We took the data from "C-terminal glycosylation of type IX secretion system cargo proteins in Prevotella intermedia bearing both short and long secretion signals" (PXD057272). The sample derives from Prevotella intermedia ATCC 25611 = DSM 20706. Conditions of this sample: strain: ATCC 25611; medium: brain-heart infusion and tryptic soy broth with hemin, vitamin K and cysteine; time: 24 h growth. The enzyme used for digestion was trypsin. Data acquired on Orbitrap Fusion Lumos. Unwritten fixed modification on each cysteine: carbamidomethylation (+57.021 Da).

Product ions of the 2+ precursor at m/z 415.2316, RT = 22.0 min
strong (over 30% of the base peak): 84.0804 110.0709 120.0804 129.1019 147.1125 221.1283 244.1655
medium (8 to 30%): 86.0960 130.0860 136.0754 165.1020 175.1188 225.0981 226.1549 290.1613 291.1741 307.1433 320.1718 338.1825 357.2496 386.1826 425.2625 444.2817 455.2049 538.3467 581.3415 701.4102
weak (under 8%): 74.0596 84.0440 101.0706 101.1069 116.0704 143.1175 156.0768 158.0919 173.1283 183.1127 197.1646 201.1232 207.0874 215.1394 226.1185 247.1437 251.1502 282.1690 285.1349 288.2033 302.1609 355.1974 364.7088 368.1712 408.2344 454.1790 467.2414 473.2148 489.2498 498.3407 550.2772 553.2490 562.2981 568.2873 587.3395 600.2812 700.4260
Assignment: TFHSLPK
Posterior probability: 0.99
Chemical formula: C39H60N10O10; Error: -0.9 ppm; Precursor neutral mass: 828.449 Da; Order taken from the database: none
Labelled peaks:
- 74.0596: a1
- 84.0804: K-NH3 immonium
- 86.0960: L/I immonium
- 101.1069: K immonium
- 110.0709: H immonium
- 120.0804: F immonium
- 129.1019: y1-H2O
- 130.0860: y1-NH3
- 147.1125: y1
- 173.1283: internal-SL-CO
- 183.1127: internal-SL-H2O
- 201.1232: internal-SL
- 207.0874: internal-HS-H2O
- 221.1283: a2
- 225.0981: internal-HS
- 226.1549: y2-H2O
- 244.1655: y2
- 282.1690: y5-H2O^2+
- 285.1349: internal-FH
- 291.1741: y5^2+
- 320.1718: internal-HSL-H2O
- 338.1825: internal-HSL
- 357.2496: y3
- 364.7088: y6^2+
- 368.1712: b3-H2O
- 386.1826: b3
- 444.2817: y4
- 455.2049: b4-H2O
- 473.2148: b4
- 568.2873: b5-H2O
- 581.3415: y5